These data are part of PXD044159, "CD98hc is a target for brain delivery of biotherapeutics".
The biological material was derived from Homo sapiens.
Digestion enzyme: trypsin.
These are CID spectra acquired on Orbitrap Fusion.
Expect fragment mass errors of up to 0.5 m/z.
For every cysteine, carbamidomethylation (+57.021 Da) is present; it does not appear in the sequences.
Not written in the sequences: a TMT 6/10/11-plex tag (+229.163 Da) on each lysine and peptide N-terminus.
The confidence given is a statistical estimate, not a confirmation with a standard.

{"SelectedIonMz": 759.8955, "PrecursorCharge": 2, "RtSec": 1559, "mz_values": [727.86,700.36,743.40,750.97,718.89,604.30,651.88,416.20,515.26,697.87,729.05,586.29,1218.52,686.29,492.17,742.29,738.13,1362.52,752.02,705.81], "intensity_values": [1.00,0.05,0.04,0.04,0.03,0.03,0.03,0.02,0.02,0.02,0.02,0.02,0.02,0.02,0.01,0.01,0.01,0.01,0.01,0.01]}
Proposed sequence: AM[Oxidation]TFHGHGFLR
How sure: 0.90
Also possible: n/a
PTMs: oxidation on M2
Error: +0.0 ppm
Explained intensity: 4%
Bond coverage: 1 of 10
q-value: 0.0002
Protein match: Laminin subunit alpha-5 (LAMA5, O15230)
Residues: 3124-3134
Peak identities:
mz,ion
492.17,y4
750.97,precursor-H2O++